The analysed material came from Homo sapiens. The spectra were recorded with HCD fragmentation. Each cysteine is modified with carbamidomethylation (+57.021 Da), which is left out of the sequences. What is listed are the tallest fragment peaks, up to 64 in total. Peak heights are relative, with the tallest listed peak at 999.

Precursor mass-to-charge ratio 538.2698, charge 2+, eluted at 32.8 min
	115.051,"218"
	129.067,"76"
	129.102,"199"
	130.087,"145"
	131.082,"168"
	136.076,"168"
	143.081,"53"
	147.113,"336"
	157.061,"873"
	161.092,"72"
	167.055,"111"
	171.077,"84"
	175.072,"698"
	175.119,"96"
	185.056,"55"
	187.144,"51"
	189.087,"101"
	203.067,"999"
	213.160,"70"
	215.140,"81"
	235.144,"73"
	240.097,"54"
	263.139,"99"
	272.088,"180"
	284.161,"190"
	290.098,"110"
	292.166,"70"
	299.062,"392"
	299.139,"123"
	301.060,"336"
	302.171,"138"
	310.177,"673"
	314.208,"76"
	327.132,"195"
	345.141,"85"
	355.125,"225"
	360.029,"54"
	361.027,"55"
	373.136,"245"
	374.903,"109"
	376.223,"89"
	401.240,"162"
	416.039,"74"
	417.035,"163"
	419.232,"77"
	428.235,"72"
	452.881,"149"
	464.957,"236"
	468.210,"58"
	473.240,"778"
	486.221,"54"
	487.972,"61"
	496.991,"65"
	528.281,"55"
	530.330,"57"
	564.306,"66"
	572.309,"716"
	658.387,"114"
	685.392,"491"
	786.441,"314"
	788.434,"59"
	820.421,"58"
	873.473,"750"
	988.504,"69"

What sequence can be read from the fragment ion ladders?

The precursor's neutral mass is 1074.525 Da, given m/z 538.2698 and charge 2+.

In the y series, reading runs from the C-terminus and begins at water plus a proton (19.018):
y1 147.113: +128.095 = K
y2 310.177: +163.064 = Y
y3 473.240: +163.063 = Y
y4 572.309: +99.069 = V
y5 685.392: +113.083 = L/I
y6 786.441: +101.049 = T
y7 873.473: +87.032 = S
y8 988.504: +115.031 = D
Taking the last y ion from MH+ leaves 87.03 = S

b ions, from the N-terminus, starting at a proton (1.007):
b2 203.067: +202.060 = perhaps A + M, or D + S (order unknown)
b3 290.098: +87.031 = S

Record: peptide SDSTIVYYK, matched; mass 1074.523 Da, calculated. These steps cannot tell L from I.

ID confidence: 99%
Fragment ions: 129.102 is y1-H2O, 130.087 is y1-NH3, 136.076 is immonium Y, 147.113 is y1, 161.092 is int(ST-CO), 171.077 is int(ST-H2O), 175.072 is a2, 185.056 is b2-H2O, 187.144 is int(TI-CO), 189.087 is int(ST), 203.067 is b2, 213.160 is int(IV), 215.140 is int(TI), 235.144 is int(VY-CO), 263.139 is int(VY), 272.088 is b3-H2O, 284.161 is int(STI-H2O), 290.098 is b3, 292.166 is y2-H2O, 299.139 is int(YY-CO), 302.171 is int(STI), 310.177 is y2, 314.208 is int(TIV), 327.132 is int(YY), 373.136 is b4-H2O, 376.223 is int(IVY), 401.240 is int(STIV), 428.235 is y7-H2O^2+, 473.240 is y3, 486.221 is b5-H2O, 572.309 is y4, 685.392 is y5, 786.441 is y6, 873.473 is y7, 988.504 is y8